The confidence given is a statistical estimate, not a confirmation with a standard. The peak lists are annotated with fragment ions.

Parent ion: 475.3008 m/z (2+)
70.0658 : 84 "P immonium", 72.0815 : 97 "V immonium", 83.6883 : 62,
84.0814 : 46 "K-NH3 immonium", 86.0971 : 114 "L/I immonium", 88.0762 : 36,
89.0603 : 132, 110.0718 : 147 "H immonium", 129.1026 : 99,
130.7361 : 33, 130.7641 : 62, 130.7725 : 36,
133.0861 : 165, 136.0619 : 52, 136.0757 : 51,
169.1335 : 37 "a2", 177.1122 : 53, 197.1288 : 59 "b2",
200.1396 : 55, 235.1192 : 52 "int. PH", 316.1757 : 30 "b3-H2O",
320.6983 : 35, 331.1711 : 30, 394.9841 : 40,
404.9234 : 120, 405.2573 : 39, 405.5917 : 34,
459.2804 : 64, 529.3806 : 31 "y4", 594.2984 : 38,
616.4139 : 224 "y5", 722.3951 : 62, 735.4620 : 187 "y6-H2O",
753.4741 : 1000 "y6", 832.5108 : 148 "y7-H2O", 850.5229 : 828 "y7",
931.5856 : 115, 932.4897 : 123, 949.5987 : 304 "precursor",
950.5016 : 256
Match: VPHSKRLL (99%)
PTMs: none
Chemical formula: C43H76N14O10
Calculated mass: 948.5869 Da
Precursor error: +0.2 ppm
Explained intensity: 65%
Bonds covered: 4 of 7
Order taken from the database: K5-L8

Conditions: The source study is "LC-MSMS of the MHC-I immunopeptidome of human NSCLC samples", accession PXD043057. The sample was prepared from Homo sapiens. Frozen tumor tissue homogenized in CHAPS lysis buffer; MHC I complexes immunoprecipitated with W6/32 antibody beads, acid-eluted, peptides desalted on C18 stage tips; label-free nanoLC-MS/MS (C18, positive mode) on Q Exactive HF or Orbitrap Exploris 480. Conditions of this sample: material: lung tumor tissue; clinical group: non-small cell lung carcinoma; extract: MHC class I immunoprecipitation (W6/32), eluted peptides. Enzyme field: none; sample not digested.